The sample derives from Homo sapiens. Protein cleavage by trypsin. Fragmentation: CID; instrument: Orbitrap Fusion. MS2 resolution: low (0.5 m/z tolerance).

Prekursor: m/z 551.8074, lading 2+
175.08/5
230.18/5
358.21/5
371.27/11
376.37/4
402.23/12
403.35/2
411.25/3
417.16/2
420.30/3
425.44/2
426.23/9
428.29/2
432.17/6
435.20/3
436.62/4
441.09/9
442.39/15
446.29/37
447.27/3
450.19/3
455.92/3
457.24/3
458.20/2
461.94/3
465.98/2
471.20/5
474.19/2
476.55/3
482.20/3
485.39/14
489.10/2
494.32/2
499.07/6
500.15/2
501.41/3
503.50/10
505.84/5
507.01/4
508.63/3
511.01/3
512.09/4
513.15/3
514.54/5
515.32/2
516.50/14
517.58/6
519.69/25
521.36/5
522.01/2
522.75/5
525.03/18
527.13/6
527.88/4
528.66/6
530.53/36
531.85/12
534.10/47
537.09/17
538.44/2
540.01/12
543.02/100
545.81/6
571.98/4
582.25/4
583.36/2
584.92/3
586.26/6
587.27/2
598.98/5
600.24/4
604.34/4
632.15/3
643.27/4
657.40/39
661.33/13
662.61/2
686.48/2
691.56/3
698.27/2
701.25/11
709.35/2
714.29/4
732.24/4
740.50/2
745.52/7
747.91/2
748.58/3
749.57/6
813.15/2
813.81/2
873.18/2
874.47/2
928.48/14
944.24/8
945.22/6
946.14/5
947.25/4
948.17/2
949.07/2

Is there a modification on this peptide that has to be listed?
Yes, it has a TMT 6/10/11-plex tag on the N-terminus.

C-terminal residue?
Arginine [R].

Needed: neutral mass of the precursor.
Result 1101.600 Da; calc: (m/z − 1.00728) × 2.

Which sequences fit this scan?
[TMT6plex]-GDTTPNLR
Confidence: 98%
Other candidates: none close

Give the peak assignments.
{"y1": 175.08, "b2 or y3": 402.23, "b3-H2O": 485.39, "b3": 503.50, "parent-H2O²⁺": 543.02, "b4-H2O": 586.26, "b4-H2O isotope": 587.27, "y5": 600.24, "b4": 604.34, "y6 or b5": 701.25, "b7": 928.48}

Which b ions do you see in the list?
b3, b4 and b7.